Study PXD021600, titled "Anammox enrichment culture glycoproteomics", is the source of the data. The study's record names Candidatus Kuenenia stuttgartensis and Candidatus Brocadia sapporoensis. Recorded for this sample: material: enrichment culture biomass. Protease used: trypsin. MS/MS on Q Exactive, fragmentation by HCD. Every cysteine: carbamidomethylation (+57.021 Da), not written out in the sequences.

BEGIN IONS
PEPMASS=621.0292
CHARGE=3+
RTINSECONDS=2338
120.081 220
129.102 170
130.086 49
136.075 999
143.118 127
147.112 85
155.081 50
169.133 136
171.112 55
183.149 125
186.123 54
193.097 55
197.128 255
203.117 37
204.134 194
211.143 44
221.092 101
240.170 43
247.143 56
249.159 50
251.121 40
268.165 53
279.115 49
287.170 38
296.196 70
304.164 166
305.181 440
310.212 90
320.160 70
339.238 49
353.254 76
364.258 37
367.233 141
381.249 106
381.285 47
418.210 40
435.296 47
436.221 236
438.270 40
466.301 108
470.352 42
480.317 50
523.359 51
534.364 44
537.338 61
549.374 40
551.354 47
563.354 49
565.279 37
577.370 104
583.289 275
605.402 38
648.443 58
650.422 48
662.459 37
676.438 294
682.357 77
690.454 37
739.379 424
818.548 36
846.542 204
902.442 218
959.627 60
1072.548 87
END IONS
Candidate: VPVIGPILGLYGVFMTGK, probability 90%
PTMs: none
Calculated monoisotopic mass: 1860.0583 Da
Precursor error: +4.0 ppm
Bonds covered: 15 of 17
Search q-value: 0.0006
Protein match: Putative hydroxylamine oxidoreductase hao (hao, Q1Q5N7)
Taxon: Kuenenia stuttgartiensis
Order not shown by the fragments: V1-P2, I4-G5
Peak identities:
120.08	imm. F
129.10	y(1)-H2O
130.09	y(1)-NH3
136.08	imm. Y
143.12	IG-CO internal
147.11	y(1)
155.08	GP internal
169.13	a(2)
171.11	IG internal
183.15	PI-CO internal
186.12	y(2)-H2O
193.10	YG-CO internal
197.13	b(2)
204.13	y(2)
211.14	PI internal
221.09	YG internal
247.14	VF internal
251.12	FM-CO internal
268.17	IGP internal
279.12	FM internal
287.17	y(3)-H2O
296.20	b(3)
304.16	GVF internal
305.18	y(3)
310.21	PVI internal
320.16	YGV internal
367.23	PVIG internal
381.25	IGPI internal
418.21	y(4)-H2O
436.22	y(4)
466.30	b(5)
563.35	b(6)
565.28	y(5)-H2O
577.37	PVIGPI internal
583.29	y(5)
648.44	a(7)
676.44	b(7)
682.36	y(6)
739.38	y(7)
818.55	a(9)
846.54	b(9)
902.44	y(8)
959.63	b(10)
1072.55	y(10)